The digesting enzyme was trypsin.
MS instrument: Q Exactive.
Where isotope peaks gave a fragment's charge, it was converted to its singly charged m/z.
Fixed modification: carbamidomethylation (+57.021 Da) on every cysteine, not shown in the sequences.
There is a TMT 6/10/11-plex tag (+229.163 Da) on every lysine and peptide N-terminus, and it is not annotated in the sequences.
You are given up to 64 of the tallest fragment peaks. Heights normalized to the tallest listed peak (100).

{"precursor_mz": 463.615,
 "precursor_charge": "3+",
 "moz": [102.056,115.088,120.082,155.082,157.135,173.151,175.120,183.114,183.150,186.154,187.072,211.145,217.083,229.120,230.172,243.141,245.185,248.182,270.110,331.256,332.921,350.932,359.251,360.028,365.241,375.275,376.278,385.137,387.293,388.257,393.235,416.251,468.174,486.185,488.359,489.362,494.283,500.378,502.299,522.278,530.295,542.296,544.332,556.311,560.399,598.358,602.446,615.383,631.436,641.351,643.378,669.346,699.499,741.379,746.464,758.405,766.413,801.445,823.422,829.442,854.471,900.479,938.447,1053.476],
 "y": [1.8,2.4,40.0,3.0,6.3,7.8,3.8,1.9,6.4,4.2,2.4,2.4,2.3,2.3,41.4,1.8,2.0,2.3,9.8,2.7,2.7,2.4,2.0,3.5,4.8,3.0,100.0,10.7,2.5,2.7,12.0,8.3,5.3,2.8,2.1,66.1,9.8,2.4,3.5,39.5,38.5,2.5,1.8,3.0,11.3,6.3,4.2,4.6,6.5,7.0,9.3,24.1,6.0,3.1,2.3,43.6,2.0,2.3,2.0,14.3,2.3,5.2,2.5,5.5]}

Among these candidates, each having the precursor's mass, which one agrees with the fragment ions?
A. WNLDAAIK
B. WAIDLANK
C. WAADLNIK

(A)
Matched b and y ions stand at 12 for A, 2 for B and 5 for C.

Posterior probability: 99%
Explained peaks: 187.072 DA internal | 229.120 LD internal | 230.172 intact tag | 245.185 y2++ | 359.251 y1-NH3 | 376.278 y1 | 388.257 a1 | 416.251 b1 | 489.362 y2 | 502.299 a2 | 530.295 b2 | 560.399 y3 | 615.383 a3 | 631.436 y4 | 643.378 b3 | 741.379 b4-NH3 | 746.464 y5 | 758.405 b4 | 801.445 a5 | 829.442 b5 | 900.479 b6